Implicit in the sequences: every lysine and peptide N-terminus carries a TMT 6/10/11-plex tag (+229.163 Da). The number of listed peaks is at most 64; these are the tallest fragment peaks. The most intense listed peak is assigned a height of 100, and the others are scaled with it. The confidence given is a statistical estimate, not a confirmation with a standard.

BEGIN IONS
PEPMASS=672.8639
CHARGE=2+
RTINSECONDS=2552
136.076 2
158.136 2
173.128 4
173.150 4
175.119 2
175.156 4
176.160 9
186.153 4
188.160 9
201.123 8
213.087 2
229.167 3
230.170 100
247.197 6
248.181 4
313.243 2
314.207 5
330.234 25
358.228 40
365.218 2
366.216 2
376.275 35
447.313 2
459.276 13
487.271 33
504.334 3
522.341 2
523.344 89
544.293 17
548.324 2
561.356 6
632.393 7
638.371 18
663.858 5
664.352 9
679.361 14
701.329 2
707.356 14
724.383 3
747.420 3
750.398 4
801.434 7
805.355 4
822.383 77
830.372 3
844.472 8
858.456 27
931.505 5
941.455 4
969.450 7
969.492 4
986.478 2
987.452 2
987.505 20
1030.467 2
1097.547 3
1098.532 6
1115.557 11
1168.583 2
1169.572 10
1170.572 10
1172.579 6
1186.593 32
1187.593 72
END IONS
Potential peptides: {"QEGYDFK": 0.99}
Precursor error: +0.4 ppm; Bonds covered: 6 of 6; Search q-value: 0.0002; Source protein: Jak pathway signal transduction adaptor molecule (Stam, Q9XTL2); Taxon: Drosophila melanogaster; Precursor neutral mass: 1343.713 Da; Order taken from the database: none
Labelled peaks:
  136.076 Y immonium
  230.170 intact tag
  330.234 a1
  358.228 b1
  376.275 y1
  459.276 a2
  487.271 b2
  523.344 y2
  544.293 b3
  638.371 y3
  663.858 p-H2O²⁺
  664.352 p-NH3²⁺
  679.361 a4
  707.356 b4
  801.434 y4
  805.355 b5-NH3
  822.383 b5
  858.456 y5
  941.455 a6
  969.450 b6
  969.492 y6-H2O
  987.505 y6

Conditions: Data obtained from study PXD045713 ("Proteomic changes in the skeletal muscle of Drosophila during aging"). Sample source (organism): Drosophila melanogaster. Recorded for this sample: run type: fraction series; strain: w1118; material: thorax (skeletal muscle), male; mixed conditions: age 1 week and 8 weeks; fraction: 9. Proteins were subjected to digestion with trypsin. Fragmentation was carried out by HCD, with Orbitrap Fusion as the instrument.